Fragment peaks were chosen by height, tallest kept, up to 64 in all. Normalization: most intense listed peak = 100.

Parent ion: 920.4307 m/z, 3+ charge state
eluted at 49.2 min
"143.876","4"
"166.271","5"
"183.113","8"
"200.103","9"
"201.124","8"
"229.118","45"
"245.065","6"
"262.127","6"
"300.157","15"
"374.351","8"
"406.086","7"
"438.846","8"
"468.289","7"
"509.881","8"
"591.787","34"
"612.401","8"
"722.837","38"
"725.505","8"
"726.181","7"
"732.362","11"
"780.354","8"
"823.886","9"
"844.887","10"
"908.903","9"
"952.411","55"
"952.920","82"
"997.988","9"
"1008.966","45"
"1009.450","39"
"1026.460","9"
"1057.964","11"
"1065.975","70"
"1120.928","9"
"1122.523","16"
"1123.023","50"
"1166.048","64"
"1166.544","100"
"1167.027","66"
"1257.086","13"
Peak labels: internal-AQ (200.103), a2 (201.124), b2 (229.118), b3 (300.157), y10++ (591.787), y12++ (722.837), y7 (732.362), y13++ (780.354), y14++ (844.887), y15++ (908.903), y16++ (952.411), y16++ iso1 (952.920), y17++ (1008.966), y9-NH3 (1009.450), y9 (1026.460), y18++ (1065.975), y19++ (1122.523), y19++ iso1 (1123.023), y20++ (1166.048), y20++ iso1 (1166.544), y22-NH3++ (1257.086)
Top candidate: LDAQSLNLSQEDFDRYMSGQTSPR selected as M+1 - 90%
Molecular formula: C115H180N34O43S
Intensity explained: 79%
Protein: Rab5 GDP/GTP exchange factor (RABGEF1, Q9UJ41)
Residues: 369-392
Residues the ladder does not order: L1-D2, F13-D14, Y16-M17, S18-R24

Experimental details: Sample: Homo sapiens. Protein cleavage by trypsin. The method of fragmentation was HCD.